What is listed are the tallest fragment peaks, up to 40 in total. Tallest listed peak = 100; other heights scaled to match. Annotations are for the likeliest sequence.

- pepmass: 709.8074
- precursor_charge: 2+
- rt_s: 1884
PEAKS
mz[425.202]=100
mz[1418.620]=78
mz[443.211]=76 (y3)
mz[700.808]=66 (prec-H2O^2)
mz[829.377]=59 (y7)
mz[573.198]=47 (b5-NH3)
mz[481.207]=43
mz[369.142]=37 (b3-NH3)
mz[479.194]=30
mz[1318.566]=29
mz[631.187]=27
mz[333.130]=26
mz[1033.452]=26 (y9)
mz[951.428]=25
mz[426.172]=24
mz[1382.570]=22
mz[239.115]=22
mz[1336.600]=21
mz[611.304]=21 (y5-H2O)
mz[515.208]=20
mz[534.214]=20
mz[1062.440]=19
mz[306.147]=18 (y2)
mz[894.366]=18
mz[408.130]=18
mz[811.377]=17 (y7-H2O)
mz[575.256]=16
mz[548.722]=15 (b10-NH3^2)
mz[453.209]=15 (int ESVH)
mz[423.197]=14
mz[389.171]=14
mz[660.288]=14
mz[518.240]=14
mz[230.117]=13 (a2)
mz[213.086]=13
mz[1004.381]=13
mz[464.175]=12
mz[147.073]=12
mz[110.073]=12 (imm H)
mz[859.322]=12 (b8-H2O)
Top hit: QEQGM(ox)AESVHTW
P(correct): 0.90
Other possibilities: none close
Mods: oxidation on M5; Formula: C59H87N17O22S; Precursor error: +4.9 ppm; Intensity explained: 39%; Protein match: Spermine synthase (SMS, P52788); Position in protein: 31-42; Observed mass: 1417.600 Da; Residues the ladder does not order: Q1-Q3, G4-M5, A6-V9, T11-W12

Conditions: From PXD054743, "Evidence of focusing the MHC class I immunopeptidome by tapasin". This one is from Homo sapiens. Enzyme field: none; sample not digested. Analysis was carried out on TripleTOF 5600.